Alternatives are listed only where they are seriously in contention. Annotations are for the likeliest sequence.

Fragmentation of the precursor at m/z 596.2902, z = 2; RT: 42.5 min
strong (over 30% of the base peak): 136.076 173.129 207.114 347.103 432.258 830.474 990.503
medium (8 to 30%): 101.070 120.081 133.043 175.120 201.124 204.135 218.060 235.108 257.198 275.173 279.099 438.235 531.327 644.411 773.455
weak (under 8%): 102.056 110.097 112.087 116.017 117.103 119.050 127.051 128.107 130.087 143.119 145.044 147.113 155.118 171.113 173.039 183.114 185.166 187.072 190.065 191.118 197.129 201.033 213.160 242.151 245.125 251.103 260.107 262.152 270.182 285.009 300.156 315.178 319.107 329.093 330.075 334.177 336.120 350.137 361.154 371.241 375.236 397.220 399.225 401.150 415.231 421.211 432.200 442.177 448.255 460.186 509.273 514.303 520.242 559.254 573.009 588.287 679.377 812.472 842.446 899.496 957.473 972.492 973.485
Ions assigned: {"y1": 147.113, "y2": 204.135, "y3": 275.173, "y4": 438.235, "y5": 509.273, "y7": 679.377, "y8": 842.446, "y9": 957.473, "b2": 235.108, "b3": 350.137, "y1-NH3": 130.087, "y4-NH3": 421.211, "a2": 207.114, "internal-GIA": 242.151, "internal-YGI": 334.177, "internal-DYG": 336.120, "imm(Y)": 136.076}
Match: AYDYGIAYAGK (very high)
PTMs: none | Mass error: +4.2 ppm | Intensity explained: 23% | Backbone bonds with an ion: 8 of 10 | Protein: Glutaminase (glsA, A0AAE6IWG0) | Position in protein: 10-20
Probable second peptide in the scan: TVC[+57.0215]GELVGISR/2 at m/z 595.82, with y1 175.120, b2 201.124, y2 262.152, b3 361.154, y3 375.236, y4 432.258, y5 531.327, y6 644.411, y7 773.455, y8 830.474, y9 990.503

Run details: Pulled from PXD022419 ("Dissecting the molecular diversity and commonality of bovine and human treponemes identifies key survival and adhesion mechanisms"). The sample: material: cell pellet. Proteolytic enzyme: trypsin. MS instrument: Q Exactive.